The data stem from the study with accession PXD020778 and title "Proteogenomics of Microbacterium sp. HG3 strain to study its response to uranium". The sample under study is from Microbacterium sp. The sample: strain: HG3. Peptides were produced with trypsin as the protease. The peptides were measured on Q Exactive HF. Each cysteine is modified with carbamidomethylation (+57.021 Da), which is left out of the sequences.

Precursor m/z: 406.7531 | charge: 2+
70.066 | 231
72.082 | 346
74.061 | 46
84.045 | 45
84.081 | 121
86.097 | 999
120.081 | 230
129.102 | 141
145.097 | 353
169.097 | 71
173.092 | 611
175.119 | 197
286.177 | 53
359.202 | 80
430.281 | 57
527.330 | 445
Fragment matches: {"y1 +R": 175.12, "y4 +ALA": 430.28, "y5 +P": 527.33, "b2 +TA": 173.09, "b3 +L": 286.18, "a1": 74.06, "a2": 145.10, "internal PA": 169.10, "P immonium": 70.07, "L/I immonium": 86.10}
First choice: TALPALAR 98%
PTMs: none | Theoretical neutral mass: 811.4916 Da | Share of listed intensity explained: 76% | Bond coverage: 4 of 7 | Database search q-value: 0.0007 | Residues whose order the peaks leave open: T1-A2, A5-A7